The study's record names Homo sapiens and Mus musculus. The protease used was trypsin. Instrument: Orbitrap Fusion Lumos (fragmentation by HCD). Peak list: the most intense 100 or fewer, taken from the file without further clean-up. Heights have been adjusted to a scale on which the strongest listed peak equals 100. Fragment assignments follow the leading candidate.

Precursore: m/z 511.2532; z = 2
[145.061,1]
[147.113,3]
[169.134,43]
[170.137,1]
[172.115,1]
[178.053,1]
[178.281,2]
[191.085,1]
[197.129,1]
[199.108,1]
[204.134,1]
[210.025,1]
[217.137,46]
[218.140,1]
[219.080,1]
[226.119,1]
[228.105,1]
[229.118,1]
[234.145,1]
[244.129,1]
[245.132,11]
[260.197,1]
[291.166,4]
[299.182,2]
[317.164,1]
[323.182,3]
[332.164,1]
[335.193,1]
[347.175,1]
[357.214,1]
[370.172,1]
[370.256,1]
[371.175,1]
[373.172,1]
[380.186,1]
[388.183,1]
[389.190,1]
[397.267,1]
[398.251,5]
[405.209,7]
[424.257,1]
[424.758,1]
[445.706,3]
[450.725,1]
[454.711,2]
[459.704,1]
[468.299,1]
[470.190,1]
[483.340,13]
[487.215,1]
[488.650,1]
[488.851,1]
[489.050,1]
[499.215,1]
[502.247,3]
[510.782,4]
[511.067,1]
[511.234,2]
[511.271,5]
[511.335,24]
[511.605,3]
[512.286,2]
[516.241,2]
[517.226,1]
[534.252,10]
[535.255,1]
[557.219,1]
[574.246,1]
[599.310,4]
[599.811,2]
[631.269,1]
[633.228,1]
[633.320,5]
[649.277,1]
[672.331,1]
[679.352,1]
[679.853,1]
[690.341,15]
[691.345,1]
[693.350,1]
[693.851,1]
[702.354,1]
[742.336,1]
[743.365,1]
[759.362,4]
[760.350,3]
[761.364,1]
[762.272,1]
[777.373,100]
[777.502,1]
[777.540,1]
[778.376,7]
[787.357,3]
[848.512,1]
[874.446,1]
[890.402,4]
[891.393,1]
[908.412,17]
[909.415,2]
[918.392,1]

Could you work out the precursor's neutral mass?
M = (m/z − 1.00728) × 2 = 1020.492 Da.

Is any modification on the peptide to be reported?
Nope.

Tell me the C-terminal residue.
Lysine (K)

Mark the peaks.
mz,ion
147.113,y1
204.134,y2
291.166,y3
405.209,y4
534.252,y5
633.320,y6
317.164,y6^2
690.341,y7
777.373,y8
908.412,y9
454.711,y9^2
245.132,b2
332.164,b3
388.183,y4-NH3
516.241,y5-H2O
517.226,y5-NH3
672.331,y7-H2O
759.362,y8-H2O
760.350,y8-NH3
380.186,y8-H2O^2
890.402,y9-H2O
891.393,y9-NH3
445.706,y9-H2O^2
217.137,a2
502.247,parent-H2O^2
145.061,int. SG
191.085,int. MS-CO
219.080,int. MS
226.119,int. SGV-H2O
229.118,int. VE
244.129,int. SGV
373.172,int. SGVE
218.140,a2 M+1
535.255,y5 M+1
691.345,y7 M+1
778.376,y8 M+1
909.415,y9 M+1

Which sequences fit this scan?
  LMSGVENSGK (very strong, 99%)

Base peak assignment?
The peak at m/z 777.373 is assigned to y8, which represents the last 8 residues (SGVENSGK), charge 1+.

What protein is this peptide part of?
Activating signal cointegrator 1 (TRIP4, Q15650, Homo sapiens), residues 230 to 239.

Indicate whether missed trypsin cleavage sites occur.
No, none.

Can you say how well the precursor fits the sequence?
Error in ppm: +0.8 (calculated m/z 511.2528).